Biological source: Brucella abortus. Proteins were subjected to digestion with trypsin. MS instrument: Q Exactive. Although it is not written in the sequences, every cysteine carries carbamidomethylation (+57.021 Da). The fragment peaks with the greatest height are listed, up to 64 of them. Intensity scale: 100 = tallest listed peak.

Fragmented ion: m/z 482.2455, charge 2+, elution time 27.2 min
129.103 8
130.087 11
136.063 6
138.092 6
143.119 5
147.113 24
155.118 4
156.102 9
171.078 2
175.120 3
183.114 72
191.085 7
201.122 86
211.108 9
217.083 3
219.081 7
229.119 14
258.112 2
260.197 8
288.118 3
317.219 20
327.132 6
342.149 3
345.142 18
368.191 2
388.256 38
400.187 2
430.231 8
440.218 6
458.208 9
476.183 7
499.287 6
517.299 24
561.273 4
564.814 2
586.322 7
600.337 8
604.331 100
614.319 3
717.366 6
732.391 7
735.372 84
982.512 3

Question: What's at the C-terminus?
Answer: Lysine (K)

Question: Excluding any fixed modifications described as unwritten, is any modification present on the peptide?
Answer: Modifications to report: none.

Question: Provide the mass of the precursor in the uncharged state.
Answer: The expression (m/z − 1.00728) × 2 evaluates to 962.476 Da.

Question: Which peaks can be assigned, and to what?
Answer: 147.113 y1 +K, 260.197 y2 +I, 317.219 y3 +G, 388.256 y4 +A, 517.299 y5 +E, 604.331 y6 +S, 735.372 y7 +M, 368.191 y7²⁺, 229.119 b2 +EV, 129.103 y1-H2O, 130.087 y1-NH3, 499.287 y5-H2O, 586.322 y6-H2O, 717.366 y7-H2O, 211.108 b2-H2O, 342.149 b3-H2O, 201.122 a2, 191.085 internal-MS-CO, 217.083 internal-SE, 219.081 internal-MS, 288.118 internal-SEA, 345.142 internal-SEAG

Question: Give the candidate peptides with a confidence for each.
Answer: EVMSEAGIK [almost certain]

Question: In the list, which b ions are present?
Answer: b2.

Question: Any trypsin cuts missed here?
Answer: No, none.

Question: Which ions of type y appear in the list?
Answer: y1, y2, y3, y4, y5, y6 and y7.